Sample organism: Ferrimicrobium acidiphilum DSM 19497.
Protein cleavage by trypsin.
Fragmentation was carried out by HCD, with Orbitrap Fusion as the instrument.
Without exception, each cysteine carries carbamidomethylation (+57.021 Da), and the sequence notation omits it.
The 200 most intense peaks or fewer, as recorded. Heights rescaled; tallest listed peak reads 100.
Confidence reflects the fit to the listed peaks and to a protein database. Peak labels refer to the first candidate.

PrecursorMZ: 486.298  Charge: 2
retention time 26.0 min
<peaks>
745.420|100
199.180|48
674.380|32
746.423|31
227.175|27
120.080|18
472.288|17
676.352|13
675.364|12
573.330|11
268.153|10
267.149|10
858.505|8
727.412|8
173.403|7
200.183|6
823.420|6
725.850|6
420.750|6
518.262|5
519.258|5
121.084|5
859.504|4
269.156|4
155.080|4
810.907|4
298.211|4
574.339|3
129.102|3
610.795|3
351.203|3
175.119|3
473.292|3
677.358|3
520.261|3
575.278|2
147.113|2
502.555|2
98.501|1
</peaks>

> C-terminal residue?
That is arginine (R).

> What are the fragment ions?
175.119 [y1], 472.288 [y4], 573.330 [y5], 674.380 [y6], 745.420 [y7], 858.505 [y8], 227.175 [b2], 298.211 [b3], 727.412 [y7-H2O], 420.750 [y8-H2O^2], 199.180 [a2], 200.183 [a2+i], 473.292 [y4+i], 746.423 [y7+i], 859.504 [y8+i]

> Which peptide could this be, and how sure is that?
LLATTPSLR - 99%

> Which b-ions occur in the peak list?
b2 and b3.

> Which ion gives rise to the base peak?
You are looking at y7 at m/z 745.420, which corresponds to the last 7 residues (ATTPSLR), charge 1+.

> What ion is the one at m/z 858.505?
m/z 858.505 is assigned as y8, that is, the last 8 residues (LATTPSLR), charge 1+.

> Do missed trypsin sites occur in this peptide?
No.